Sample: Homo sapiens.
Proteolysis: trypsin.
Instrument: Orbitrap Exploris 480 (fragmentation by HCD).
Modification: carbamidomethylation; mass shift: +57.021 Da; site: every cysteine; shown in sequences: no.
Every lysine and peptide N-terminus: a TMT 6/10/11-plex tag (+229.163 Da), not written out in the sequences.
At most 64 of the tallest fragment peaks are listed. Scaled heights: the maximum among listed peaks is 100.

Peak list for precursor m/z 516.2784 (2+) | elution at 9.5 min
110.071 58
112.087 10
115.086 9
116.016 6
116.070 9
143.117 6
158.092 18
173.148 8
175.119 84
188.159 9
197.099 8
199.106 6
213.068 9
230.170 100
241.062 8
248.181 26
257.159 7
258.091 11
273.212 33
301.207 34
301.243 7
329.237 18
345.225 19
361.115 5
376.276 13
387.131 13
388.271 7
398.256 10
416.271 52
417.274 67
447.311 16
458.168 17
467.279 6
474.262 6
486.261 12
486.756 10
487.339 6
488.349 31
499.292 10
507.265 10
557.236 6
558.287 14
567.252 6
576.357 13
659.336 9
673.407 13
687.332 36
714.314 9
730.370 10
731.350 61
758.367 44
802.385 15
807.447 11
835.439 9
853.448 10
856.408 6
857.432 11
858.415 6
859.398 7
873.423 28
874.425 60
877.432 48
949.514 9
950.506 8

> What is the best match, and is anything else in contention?
APCEAVR
Confidence: secure, 98%

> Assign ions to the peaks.
m/z 112.087: imm R-17
m/z 158.092: y1-17
m/z 175.119: y1
m/z 230.170: intact tag
m/z 257.159: y2-17
m/z 273.212: a1
m/z 301.207: b1
m/z 345.225: y3
m/z 361.115: int(CEA)
m/z 387.131: int(PCE)
m/z 398.256: b2
m/z 458.168: int(PCEA)
m/z 474.262: y4
m/z 507.265: precursor-18^2+
m/z 557.236: int(PCEAV)
m/z 558.287: b3
m/z 659.336: a4
m/z 687.332: b4
m/z 714.314: y6-17
m/z 730.370: a5
m/z 731.350: y6
m/z 758.367: b5
m/z 857.432: b6

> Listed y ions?
y1, y3, y4 and y6.